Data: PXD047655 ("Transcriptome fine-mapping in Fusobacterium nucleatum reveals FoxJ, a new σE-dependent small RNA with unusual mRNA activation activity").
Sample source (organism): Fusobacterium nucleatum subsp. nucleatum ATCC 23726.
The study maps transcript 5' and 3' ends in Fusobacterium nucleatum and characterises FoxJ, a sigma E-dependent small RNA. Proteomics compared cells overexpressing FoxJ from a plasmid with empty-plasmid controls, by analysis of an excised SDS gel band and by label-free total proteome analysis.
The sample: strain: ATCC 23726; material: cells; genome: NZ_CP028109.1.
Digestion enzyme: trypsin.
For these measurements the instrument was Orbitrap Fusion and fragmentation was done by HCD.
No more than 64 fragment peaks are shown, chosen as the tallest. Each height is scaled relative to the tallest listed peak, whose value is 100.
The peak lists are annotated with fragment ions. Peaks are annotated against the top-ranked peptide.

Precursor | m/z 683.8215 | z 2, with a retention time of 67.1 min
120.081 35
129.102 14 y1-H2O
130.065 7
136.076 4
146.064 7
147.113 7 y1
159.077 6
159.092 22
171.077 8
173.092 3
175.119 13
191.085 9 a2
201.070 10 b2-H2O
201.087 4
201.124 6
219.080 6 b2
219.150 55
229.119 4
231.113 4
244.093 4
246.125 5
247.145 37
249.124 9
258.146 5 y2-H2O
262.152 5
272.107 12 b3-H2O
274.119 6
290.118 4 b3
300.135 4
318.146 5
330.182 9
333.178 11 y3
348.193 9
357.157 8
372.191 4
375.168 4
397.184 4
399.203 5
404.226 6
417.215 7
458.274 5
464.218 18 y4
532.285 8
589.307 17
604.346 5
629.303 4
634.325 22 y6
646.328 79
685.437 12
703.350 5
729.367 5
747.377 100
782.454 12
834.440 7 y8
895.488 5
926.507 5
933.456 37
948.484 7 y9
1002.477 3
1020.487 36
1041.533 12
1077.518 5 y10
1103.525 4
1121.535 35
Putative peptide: MSAENSIGIMGEK
Reliability: highly likely, 90%
Mods: none
Monoisotopic mass: 1365.6268 Da
Mass error: +1.2 ppm
Explained intensity: 16%
Protein match: Outer membrane autotransporter barrel domain protein (HMPREF0397_0489, D5RBA4)
Protein's organism: Fusobacterium nucleatum
Order taken from the database: M1-S2, S6-I7, G8-I9, G11-E12
Apparently also in the isolation window: VFTSWTGGGAAASR/2 at m/z 684.34, with 175.12 is y1; 247.15 is b2; 262.15 is y2; 348.19 is b3; 404.23 is y4; 532.29 is y6; 589.31 is y7; 646.33 is y8; 747.38 is y9; 933.46 is y10; 1020.49 is y11; 1121.54 is y12